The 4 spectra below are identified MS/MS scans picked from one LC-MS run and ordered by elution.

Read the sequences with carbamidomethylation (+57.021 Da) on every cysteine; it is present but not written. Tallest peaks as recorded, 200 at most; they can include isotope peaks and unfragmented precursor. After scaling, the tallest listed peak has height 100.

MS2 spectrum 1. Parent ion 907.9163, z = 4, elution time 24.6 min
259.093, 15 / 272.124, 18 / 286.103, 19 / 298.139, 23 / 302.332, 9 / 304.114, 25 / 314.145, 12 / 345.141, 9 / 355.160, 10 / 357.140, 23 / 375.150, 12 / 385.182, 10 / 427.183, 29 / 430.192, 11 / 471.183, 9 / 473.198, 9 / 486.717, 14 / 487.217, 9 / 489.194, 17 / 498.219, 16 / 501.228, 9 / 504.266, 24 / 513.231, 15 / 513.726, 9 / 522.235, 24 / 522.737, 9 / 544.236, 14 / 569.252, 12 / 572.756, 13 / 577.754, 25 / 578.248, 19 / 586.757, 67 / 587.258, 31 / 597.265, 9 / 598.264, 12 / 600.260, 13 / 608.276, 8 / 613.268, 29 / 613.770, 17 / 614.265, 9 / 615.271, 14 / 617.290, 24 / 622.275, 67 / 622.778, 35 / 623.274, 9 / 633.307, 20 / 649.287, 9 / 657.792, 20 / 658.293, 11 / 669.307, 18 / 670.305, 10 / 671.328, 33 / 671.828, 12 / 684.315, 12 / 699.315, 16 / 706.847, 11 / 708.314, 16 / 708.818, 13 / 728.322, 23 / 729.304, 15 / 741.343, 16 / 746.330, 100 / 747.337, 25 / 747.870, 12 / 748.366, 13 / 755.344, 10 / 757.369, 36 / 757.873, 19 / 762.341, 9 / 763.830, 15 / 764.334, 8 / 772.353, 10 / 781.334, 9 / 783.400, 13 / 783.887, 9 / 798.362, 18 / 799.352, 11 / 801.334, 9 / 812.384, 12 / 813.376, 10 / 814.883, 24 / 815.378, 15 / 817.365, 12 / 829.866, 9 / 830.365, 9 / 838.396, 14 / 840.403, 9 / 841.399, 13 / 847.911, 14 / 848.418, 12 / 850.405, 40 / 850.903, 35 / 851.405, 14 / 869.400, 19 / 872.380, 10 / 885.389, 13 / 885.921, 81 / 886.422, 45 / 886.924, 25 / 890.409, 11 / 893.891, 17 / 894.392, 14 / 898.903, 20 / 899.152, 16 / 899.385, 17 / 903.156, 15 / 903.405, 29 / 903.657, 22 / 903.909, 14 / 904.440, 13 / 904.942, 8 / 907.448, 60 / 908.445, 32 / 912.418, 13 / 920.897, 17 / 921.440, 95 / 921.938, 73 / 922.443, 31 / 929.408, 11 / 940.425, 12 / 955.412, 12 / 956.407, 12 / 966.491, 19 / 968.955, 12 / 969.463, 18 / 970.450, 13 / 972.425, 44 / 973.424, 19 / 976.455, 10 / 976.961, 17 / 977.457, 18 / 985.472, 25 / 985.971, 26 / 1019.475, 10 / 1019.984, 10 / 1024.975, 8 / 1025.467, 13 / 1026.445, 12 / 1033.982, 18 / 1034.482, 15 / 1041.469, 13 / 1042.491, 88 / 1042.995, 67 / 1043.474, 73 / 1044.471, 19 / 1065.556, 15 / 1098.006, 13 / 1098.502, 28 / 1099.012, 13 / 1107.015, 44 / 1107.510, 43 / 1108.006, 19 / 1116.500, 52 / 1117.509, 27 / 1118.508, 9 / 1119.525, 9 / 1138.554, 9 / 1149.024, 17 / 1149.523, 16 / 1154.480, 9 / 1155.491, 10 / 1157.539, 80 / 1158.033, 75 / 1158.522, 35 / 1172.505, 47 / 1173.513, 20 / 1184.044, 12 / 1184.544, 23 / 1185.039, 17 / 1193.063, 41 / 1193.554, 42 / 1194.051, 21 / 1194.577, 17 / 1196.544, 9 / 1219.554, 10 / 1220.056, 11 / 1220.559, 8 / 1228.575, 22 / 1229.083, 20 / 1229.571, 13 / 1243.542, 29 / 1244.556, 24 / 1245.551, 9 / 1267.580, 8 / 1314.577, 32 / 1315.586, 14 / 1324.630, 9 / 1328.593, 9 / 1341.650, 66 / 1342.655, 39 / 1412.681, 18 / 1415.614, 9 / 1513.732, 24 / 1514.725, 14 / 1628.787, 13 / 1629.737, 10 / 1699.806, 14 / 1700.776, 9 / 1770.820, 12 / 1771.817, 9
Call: SDTANKEPEAEAATENQAAADTAPKPEQEEKVEE with an M+1 precursor (99%)
Fragment annotation: 504.266 [y4+], 633.307 [y5+], 762.341 [y6+], 890.409 [y7+], 1116.500 [y9+], 1341.650 [y11+], 671.328 [y11++], 1412.681 [y12+], 706.847 [y12++], 1513.732 [y13+], 757.369 [y13++], 814.883 [y14++], 1699.806 [y15+], 850.405 [y15++], 1770.820 [y16+], 885.921 [y16++], 921.440 [y17++], 985.472 [y18++], 1042.491 [y19++], 1107.015 [y20++], 1157.539 [y21++], 1193.063 [y22++], 1228.575 [y23++], 304.114 [b3+], 375.150 [b4+], 489.194 [b5+], 617.290 [b6+], 746.330 [b7+], 972.425 [b9+], 486.717 [b9++], 1043.474 [b10+], 522.235 [b10++], 1172.505 [b11+], 586.757 [b11++], 1243.542 [b12+], 622.275 [b12++], 1314.577 [b13+], 657.792 [b13++], 1415.614 [b14+], 708.314 [b14++], 829.866 [b16++], 893.891 [b17++], 929.408 [b18++], 259.093 [y2-H2O+], 501.228 [y8-H2O++], 1098.502 [y9-H2O+], 1324.630 [y11-NH3+], 748.366 [y13-H2O++], 841.399 [y15-H2O++], 976.455 [y18-H2O++], 976.961 [y18-NH3++], 1033.982 [y19-NH3++], 1098.006 [y20-H2O++], 1149.024 [y21-NH3++], 1184.044 [y22-H2O++], 1184.544 [y22-NH3++], 1219.554 [y23-H2O++], 286.103 [b3-H2O+], 357.140 [b4-H2O+], 471.183 [b5-H2O+], 600.260 [b6-NH3+], 728.322 [b7-H2O+], 729.304 [b7-NH3+], 1026.445 [b10-NH3+], 513.231 [b10-H2O++], 513.726 [b10-NH3++], 1155.491 [b11-NH3+], 577.754 [b11-H2O++], 578.248 [b11-NH3++], 613.268 [b12-H2O++], 649.287 [b13-NH3++], 699.315 [b14-H2O++], 763.830 [b15-H2O++], 920.897 [b18-NH3++], 956.407 [b19-NH3++], 903.156 [p-H2O++++], 903.405 [p-NH3++++], 272.124 [internal AEA], 298.139 [internal PEA], 314.145 [internal NQA], 345.141 [internal TEN], 355.160 [internal PEQ], 385.182 [internal NQAA], 427.183 [internal EPEA], 473.198 [internal TENQ], 498.219 [internal PEAEA], 569.252 [internal PEAEAA], 741.343 [internal PEQEEK], 487.217 [b9++ M+1], 522.737 [b10++ M+1], 587.258 [b11++ M+1], 613.770 [b12-H2O++ M+1], 614.265 [b12-H2O++ M+2], 622.778 [b12++ M+1], 623.274 [b12++ M+2], 658.293 [b13++ M+1], 671.828 [y11++ M+1], 708.818 [b14++ M+1], 747.337 [b7+ M+1], 757.873 [y13++ M+1], 764.334 [b15-H2O++ M+1], 815.378 [y14++ M+1], 830.365 [b16++ M+1], 850.903 [y15++ M+1], 851.405 [y15++ M+2], 886.422 [y16++ M+1], 886.924 [y16++ M+2], 894.392 [b17++ M+1], 903.657 [p-NH3++++ M+1], 903.909 [p-NH3++++ M+2], 921.938 [y17++ M+1], 922.443 [y17++ M+2], 973.424 [b9+ M+1], 977.457 [y18-NH3++ M+1], 985.971 [y18++ M+1], 1034.482 [y19-NH3++ M+1], 1042.995 [y19++ M+1], 1044.471 [b10+ M+1], 1107.510 [y20++ M+1], 1108.006 [y20++ M+2], 1117.509 [y9+ M+1], 1118.508 [y9+ M+2], 1149.523 [y21-NH3++ M+1], 1158.033 [y21++ M+1], 1173.513 [b11+ M+1], 1185.039 [y22-NH3++ M+1], 1220.056 [y23-H2O++ M+1], 1220.559 [y23-H2O++ M+2], 1229.083 [y23++ M+1], 1244.556 [b12+ M+1], 1245.551 [b12+ M+2], 1315.586 [b13+ M+1], 1342.655 [y11+ M+1], 1514.725 [y13+ M+1], 1771.817 [y16+ M+1]

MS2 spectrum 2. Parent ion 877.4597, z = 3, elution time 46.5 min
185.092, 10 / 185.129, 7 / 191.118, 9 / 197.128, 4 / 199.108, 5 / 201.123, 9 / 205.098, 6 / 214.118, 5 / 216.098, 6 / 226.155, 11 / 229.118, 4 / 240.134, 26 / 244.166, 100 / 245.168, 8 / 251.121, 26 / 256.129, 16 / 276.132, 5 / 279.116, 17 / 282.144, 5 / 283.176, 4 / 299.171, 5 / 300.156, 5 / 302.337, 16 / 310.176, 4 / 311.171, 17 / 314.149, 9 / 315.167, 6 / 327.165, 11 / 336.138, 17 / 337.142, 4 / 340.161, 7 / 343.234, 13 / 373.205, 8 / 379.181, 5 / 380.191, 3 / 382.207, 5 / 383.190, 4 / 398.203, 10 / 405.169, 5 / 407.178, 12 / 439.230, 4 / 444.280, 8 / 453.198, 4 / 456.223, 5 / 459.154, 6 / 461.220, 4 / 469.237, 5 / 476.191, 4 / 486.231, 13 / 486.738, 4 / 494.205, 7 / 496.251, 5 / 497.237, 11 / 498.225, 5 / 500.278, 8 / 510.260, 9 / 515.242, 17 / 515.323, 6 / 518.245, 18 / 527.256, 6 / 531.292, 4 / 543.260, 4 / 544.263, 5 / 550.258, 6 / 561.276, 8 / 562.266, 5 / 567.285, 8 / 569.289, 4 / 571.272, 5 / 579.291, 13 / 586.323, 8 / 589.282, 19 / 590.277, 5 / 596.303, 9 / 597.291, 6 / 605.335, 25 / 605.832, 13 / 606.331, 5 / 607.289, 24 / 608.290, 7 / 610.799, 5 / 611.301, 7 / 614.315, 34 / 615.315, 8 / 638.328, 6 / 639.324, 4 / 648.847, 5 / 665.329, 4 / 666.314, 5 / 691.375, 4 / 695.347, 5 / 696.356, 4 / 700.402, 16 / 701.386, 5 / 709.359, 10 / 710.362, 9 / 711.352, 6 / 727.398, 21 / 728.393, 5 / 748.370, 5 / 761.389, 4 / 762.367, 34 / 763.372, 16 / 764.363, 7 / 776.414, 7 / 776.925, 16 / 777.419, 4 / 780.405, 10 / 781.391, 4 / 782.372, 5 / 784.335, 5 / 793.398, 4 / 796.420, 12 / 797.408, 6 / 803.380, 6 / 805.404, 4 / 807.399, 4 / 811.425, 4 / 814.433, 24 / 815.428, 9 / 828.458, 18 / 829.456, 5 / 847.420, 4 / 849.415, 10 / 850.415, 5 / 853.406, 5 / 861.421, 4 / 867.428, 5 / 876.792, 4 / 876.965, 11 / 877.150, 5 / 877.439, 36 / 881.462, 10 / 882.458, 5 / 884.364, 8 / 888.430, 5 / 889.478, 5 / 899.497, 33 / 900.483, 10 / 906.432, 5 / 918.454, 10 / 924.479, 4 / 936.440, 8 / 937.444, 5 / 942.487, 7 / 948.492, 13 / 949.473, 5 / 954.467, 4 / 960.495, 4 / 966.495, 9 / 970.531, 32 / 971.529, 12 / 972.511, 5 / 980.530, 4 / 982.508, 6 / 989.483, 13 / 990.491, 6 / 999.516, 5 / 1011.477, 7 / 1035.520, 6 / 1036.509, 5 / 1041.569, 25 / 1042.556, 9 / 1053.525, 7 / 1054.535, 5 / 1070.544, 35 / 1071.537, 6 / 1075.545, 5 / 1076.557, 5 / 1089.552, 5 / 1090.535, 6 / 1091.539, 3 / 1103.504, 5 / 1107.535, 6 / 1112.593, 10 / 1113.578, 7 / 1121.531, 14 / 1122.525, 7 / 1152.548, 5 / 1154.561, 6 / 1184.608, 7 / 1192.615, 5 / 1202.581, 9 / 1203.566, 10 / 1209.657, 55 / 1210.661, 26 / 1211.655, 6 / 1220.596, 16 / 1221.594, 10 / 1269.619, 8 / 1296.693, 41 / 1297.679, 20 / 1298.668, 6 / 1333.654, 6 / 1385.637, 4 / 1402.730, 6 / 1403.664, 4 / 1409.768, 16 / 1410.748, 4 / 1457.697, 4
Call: MFGASLPTTTNVISPAAAAQNAATVPK with an M+1 precursor (99%)
Fragment annotation: 244.166 [y2+], 343.234 [y3+], 444.280 [y4+], 515.323 [y5+], 700.402 [y7+], 828.458 [y8+], 899.497 [y9+], 970.531 [y10+], 1041.569 [y11+], 1112.593 [y12+], 1209.657 [y13+], 605.335 [y13++], 1296.693 [y14+], 648.847 [y14++], 1409.768 [y15+], 279.116 [b2+], 336.138 [b3+], 407.178 [b4+], 494.205 [b5+], 607.289 [b6+], 906.432 [b9+], 1121.531 [b11+], 1220.596 [b12+], 226.155 [y2-H2O+], 811.425 [y8-NH3+], 476.191 [b5-H2O+], 589.282 [b6-H2O+], 888.430 [b9-H2O+], 989.483 [b10-H2O+], 1202.581 [b12-H2O+], 1203.566 [b12-NH3+], 251.121 [a2+], 379.181 [a4+], 185.092 [internal SP], 197.128 [internal VP], 199.108 [internal PT], 201.123 [internal SL], 205.098 [internal FG], 214.118 [internal NV], 216.098 [internal TN], 240.134 [internal PAA], 256.129 [internal SPA], 276.132 [internal FGA], 282.144 [internal PTT-H2O], 300.156 [internal PTT], 311.171 [internal PAAA], 315.167 [internal TNV], 327.165 [internal SPAA], 382.207 [internal PAAAA], 614.315 [internal PTTTNV], 245.168 [y2+ M+1], 337.142 [b3+ M+1], 605.832 [y13++ M+1], 606.331 [y13++ M+2], 608.290 [b6+ M+1], 615.315 [internal PTTTNV M+1], 829.456 [y8+ M+1], 971.529 [y10+ M+1], 990.491 [b10-H2O+ M+1], 1122.525 [b11+ M+1], 1210.661 [y13+ M+1], 1211.655 [y13+ M+2], 1221.594 [b12+ M+1]

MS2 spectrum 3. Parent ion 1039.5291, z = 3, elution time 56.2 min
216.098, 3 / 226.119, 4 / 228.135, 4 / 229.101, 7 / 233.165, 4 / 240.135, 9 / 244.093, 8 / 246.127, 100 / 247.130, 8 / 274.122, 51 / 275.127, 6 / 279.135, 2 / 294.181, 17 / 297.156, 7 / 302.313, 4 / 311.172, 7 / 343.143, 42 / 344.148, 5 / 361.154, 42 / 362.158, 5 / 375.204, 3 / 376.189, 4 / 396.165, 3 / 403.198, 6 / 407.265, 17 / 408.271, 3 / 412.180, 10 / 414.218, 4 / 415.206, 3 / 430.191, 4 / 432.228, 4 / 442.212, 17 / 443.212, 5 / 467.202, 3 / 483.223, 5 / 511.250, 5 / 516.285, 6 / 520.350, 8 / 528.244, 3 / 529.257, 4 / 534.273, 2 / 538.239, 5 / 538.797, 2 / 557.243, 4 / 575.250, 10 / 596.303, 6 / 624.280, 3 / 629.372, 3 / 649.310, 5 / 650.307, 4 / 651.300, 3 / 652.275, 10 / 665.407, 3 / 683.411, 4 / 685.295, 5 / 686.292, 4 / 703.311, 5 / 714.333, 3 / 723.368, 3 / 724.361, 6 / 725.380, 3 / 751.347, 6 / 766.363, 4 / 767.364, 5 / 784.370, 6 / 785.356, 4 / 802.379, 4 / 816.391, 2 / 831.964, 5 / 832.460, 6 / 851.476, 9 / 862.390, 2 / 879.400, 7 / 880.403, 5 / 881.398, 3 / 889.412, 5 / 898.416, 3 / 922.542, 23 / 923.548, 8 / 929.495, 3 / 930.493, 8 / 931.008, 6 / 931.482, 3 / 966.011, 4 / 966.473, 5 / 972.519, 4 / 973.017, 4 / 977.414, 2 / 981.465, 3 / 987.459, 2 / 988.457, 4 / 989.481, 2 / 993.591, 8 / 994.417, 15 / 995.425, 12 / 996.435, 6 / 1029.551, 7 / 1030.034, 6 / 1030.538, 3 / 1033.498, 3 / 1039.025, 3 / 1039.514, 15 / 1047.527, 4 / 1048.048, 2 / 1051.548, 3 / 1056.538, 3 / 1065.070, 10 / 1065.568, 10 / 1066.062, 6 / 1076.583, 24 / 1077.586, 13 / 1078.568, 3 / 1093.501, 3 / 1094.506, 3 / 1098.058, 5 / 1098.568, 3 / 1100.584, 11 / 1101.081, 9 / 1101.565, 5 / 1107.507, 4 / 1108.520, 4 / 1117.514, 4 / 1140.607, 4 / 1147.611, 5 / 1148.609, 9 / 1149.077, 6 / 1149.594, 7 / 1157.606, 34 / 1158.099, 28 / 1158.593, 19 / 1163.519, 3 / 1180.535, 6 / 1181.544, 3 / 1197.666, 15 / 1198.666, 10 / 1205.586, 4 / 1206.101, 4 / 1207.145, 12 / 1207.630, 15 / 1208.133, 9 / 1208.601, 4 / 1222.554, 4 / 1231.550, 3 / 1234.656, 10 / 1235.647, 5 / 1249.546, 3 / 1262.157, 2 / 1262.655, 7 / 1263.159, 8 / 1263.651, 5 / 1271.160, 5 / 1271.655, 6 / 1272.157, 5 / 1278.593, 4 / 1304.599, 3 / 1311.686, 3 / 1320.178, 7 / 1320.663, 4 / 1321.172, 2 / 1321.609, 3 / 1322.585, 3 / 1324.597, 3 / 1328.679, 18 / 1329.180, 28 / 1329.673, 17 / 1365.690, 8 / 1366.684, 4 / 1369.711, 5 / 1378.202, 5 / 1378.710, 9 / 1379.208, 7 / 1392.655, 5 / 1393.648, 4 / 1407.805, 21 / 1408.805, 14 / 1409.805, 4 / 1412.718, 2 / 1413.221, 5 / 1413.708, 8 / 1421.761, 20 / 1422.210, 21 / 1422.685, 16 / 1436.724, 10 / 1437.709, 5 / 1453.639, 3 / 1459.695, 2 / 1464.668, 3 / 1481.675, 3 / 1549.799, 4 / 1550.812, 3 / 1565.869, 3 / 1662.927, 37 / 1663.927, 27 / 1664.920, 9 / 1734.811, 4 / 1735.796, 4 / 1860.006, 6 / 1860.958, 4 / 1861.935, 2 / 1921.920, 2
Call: CLSVDQVNAANSGHPGTPIGFAPAAYILFK with an M+1 precursor (99%)
Fragment annotation: 294.181 [y2+], 407.265 [y3+], 520.350 [y4+], 683.411 [y5+], 922.542 [y8+], 993.591 [y9+], 1197.666 [y11+], 1407.805 [y13+], 1565.869 [y15+], 1662.927 [y16+], 831.964 [y16++], 972.519 [y19++], 1029.551 [y20++], 1065.070 [y21++], 1100.584 [y22++], 1157.606 [y23++], 1207.145 [y24++], 1271.160 [y25++], 1328.679 [y26++], 1378.202 [y27++], 274.122 [b2+], 361.154 [b3+], 575.250 [b5+], 703.311 [b6+], 802.379 [b7+], 987.459 [b9+], 1453.639 [b14+], 988.457 [b20++], 1056.538 [y21-NH3++], 1148.609 [y23-H2O++], 1149.077 [y23-NH3++], 1262.157 [y25-H2O++], 1262.655 [y25-NH3++], 1320.178 [y26-NH3++], 1369.711 [y27-NH3++], 1412.718 [y28-H2O++], 1413.221 [y28-NH3++], 343.143 [b3-H2O+], 442.212 [b4-H2O+], 557.243 [b5-H2O+], 685.295 [b6-H2O+], 784.370 [b7-H2O+], 785.356 [b7-NH3+], 898.416 [b8-H2O+], 246.127 [a2+], 216.098 [internal DQ-CO], 228.135 [internal QV], 240.135 [internal APA], 244.093 [internal DQ], 311.172 [internal APAA], 396.165 [internal NSGH], 403.198 [internal PAAY], 430.191 [internal SVDQ], 516.285 [internal PAAYI], 247.130 [a2+ M+1], 275.127 [b2+ M+1], 344.148 [b3-H2O+ M+1], 362.158 [b3+ M+1], 408.271 [y3+ M+1], 443.212 [b4-H2O+ M+1], 686.292 [b6-H2O+ M+1], 832.460 [y16++ M+1], 923.548 [y8+ M+1], 973.017 [y19++ M+1], 1065.568 [y21++ M+1], 1066.062 [y21++ M+2], 1101.081 [y22++ M+1], 1158.099 [y23++ M+1], 1158.593 [y23++ M+2], 1198.666 [y11+ M+1], 1263.159 [y25-NH3++ M+1], 1263.651 [y25-NH3++ M+2], 1271.655 [y25++ M+1], 1272.157 [y25++ M+2], 1329.180 [y26++ M+1], 1329.673 [y26++ M+2], 1378.710 [y27++ M+1], 1379.208 [y27++ M+2], 1408.805 [y13+ M+1], 1409.805 [y13+ M+2], 1663.927 [y16+ M+1], 1664.920 [y16+ M+2]

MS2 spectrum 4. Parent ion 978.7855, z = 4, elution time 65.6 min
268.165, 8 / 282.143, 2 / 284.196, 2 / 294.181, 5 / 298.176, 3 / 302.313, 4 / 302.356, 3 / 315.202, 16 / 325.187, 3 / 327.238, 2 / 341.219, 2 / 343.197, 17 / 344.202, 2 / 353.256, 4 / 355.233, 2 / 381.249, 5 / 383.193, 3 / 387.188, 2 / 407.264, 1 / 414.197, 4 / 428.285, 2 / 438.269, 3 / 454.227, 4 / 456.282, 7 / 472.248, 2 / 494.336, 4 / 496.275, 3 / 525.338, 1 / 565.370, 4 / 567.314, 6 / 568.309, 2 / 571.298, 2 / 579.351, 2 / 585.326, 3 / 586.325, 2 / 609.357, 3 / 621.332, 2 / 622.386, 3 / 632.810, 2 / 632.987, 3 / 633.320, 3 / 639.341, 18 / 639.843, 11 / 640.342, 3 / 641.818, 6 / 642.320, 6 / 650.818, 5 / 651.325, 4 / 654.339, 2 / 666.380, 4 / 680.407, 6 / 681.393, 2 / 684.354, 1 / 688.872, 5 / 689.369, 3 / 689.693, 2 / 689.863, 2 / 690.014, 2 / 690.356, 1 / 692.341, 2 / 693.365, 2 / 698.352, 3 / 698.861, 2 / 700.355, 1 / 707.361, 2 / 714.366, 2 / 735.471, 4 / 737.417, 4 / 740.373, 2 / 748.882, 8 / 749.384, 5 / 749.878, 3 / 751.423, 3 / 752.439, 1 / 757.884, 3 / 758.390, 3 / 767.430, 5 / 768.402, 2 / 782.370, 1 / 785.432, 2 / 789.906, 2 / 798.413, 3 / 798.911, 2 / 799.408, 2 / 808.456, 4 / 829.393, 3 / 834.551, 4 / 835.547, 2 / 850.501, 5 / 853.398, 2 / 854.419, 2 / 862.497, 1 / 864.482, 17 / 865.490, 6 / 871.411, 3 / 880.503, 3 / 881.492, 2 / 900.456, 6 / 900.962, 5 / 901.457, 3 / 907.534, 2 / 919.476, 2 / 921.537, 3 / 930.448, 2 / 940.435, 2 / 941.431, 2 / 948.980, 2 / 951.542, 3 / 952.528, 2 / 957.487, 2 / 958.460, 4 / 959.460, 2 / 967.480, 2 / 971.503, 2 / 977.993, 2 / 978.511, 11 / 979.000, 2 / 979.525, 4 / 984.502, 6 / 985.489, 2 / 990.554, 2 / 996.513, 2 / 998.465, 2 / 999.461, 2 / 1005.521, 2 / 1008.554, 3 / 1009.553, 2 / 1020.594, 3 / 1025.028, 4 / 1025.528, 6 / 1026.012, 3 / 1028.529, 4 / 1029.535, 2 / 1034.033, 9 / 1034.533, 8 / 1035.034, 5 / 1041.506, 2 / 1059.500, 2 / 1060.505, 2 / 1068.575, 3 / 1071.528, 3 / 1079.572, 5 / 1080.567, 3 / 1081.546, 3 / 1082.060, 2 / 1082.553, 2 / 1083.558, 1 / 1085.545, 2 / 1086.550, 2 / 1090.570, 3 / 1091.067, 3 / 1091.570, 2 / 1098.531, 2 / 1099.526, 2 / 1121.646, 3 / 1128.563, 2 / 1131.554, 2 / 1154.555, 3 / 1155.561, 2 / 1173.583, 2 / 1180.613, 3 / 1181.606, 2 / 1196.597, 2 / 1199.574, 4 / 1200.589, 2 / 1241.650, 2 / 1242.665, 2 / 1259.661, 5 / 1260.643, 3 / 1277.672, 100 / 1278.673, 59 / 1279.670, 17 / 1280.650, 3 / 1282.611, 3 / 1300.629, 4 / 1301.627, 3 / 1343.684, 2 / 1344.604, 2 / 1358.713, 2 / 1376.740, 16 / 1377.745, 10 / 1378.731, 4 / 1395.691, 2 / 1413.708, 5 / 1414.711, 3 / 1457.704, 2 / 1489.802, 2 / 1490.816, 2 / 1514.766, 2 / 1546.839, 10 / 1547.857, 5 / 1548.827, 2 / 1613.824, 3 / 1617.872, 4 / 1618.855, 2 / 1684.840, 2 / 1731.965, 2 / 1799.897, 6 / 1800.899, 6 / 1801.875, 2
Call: TAGIIEEDKAGNTITVADPLGILAGIVPTTNPTSTAIFK with an M+2 precursor (99%)
Fragment annotation: 294.181 [y2+], 407.264 [y3+], 579.351 [y5+], 666.380 [y6+], 767.430 [y7+], 864.482 [y8+], 1079.572 [y10+], 1180.613 [y11+], 1277.672 [y12+], 639.341 [y12++], 1376.740 [y13+], 688.872 [y13++], 1489.802 [y14+], 1546.839 [y15+], 1617.872 [y16+], 343.197 [b4+], 456.282 [b5+], 585.326 [b6+], 714.366 [b7+], 829.393 [b8+], 957.487 [b9+], 1028.529 [b10+], 1085.545 [b11+], 1199.574 [b12+], 1300.629 [b13+], 650.818 [b13++], 1413.708 [b14+], 707.361 [b14++], 1514.766 [b15+], 757.884 [b15++], 1613.824 [b16+], 1684.840 [b17+], 1799.897 [b18+], 900.456 [b18++], 948.980 [b19++], 1005.521 [b20++], 1034.033 [b21++], 1090.570 [b22++], 1259.661 [y12-H2O+], 1260.643 [y12-NH3+], 1358.713 [y13-H2O+], 325.187 [b4-H2O+], 438.269 [b5-H2O+], 567.314 [b6-H2O+], 1282.611 [b13-H2O+], 641.818 [b13-H2O++], 642.320 [b13-NH3++], 1395.691 [b14-H2O+], 698.352 [b14-H2O++], 748.882 [b15-H2O++], 798.413 [b16-H2O++], 996.513 [b20-H2O++], 1025.028 [b21-H2O++], 1025.528 [b21-NH3++], 315.202 [a4+], 428.285 [a5+], 268.165 [internal PLG], 284.196 [internal GII], 298.176 [internal VPT], 341.219 [internal AGIV], 355.233 [internal AGII], 381.249 [internal PLGI], 383.193 [internal VADP], 387.188 [internal TVAD], 414.197 [internal PTTN], 494.336 [internal PLGIL], 565.370 [internal PLGILA], 344.202 [b4+ M+1], 586.325 [b6+ M+1], 639.843 [y12++ M+1], 640.342 [y12++ M+2], 651.325 [b13++ M+1], 689.369 [y13++ M+1], 749.384 [b15-H2O++ M+1], 758.390 [b15++ M+1], 798.911 [b16-H2O++ M+1], 799.408 [b16-H2O++ M+2], 865.490 [y8+ M+1], 900.962 [b18++ M+1], 901.457 [b18++ M+2], 1029.535 [b10+ M+1], 1034.533 [b21++ M+1], 1035.034 [b21++ M+2], 1080.567 [y10+ M+1], 1086.550 [b11+ M+1], 1091.067 [b22++ M+1], 1091.570 [b22++ M+2], 1181.606 [y11+ M+1], 1278.673 [y12+ M+1], 1279.670 [y12+ M+2], 1301.627 [b13+ M+1], 1377.745 [y13+ M+1], 1414.711 [b14+ M+1], 1490.816 [y14+ M+1], 1800.899 [b18+ M+1]

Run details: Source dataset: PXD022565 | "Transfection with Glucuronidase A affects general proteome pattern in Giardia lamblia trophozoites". In terms of species, the sample is from Giardia duodenalis assemblage B. The study tests how stable transfection with a plasmid expressing a foreign gene (E. coli glucuronidase A, GusA, with a puromycin resistance marker) changes the whole proteome of Giardia lamblia WBC6 trophozoites. Untransfected and GusA-transfected trophozoites were compared by label-free shotgun proteomics with three biological replicates each and three repeat injections. The protease here was trypsin. Instrument: Q Exactive HF (fragmentation by HCD).